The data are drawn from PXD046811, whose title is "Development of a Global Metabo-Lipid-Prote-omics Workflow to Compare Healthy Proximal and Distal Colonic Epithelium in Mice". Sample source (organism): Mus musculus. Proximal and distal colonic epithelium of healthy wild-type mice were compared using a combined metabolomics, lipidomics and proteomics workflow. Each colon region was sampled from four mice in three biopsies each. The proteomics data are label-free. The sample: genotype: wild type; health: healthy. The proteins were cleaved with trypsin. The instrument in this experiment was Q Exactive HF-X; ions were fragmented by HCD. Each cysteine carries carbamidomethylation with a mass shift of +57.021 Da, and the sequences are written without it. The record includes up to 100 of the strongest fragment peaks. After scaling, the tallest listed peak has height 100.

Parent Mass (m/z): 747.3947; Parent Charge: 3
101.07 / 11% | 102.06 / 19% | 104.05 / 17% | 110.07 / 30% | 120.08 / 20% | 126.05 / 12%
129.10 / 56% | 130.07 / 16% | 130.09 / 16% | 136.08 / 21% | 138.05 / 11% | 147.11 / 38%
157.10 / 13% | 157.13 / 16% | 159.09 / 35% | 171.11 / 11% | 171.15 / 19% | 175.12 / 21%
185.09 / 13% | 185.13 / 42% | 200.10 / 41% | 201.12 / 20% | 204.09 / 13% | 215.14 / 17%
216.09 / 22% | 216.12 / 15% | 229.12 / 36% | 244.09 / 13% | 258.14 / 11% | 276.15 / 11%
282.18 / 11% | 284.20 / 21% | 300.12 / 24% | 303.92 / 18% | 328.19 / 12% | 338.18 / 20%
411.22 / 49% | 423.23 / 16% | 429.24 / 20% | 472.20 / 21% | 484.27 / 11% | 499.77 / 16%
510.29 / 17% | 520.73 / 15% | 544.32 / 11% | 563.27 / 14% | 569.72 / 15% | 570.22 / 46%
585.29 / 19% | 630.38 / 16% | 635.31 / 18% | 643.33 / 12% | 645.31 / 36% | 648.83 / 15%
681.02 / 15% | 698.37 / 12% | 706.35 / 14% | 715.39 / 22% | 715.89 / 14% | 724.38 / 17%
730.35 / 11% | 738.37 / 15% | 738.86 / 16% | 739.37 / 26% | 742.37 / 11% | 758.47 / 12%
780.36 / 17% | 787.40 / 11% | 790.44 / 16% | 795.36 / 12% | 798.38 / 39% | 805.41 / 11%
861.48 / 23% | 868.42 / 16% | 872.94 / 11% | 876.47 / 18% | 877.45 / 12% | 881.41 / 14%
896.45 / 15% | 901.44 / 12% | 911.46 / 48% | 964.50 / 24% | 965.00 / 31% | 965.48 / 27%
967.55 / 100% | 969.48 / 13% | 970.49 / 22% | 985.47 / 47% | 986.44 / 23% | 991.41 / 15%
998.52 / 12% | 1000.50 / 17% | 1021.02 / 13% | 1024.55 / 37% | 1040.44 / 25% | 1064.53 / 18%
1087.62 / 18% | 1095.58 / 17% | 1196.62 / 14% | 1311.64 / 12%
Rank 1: AQLHDTNMELTDLKLQLEK, very high, 99%
PTMs: none
Chemical formula: C96H162N26O33S
Monoisotopic mass: 2239.1518 Da
Explained intensity: 22%
Backbone bonds with an ion: 9 of 18
Neutral mass: 2239.162 Da
Residues the ladder does not order: A1-Q2, H4-N7, M8-E9, T11-L13, L15-L17
Assignments: 101.07 immonium Q; 102.06 immonium E; 104.05 immonium M; 110.07 immonium H; 129.10 y1-H2O; 130.09 y1-NH3; 147.11 y1; 200.10 b2; 258.14 y2-H2O; 276.15 y2; 520.73 b9++; 544.32 y9++; 630.38 y5; 643.33 y16+++; 681.02 y17+++; 758.47 y6; 780.36 b7; 964.50 y16++; 965.00 y16++ iso1; 1021.02 y17++; 1040.44 b9; 1087.62 y9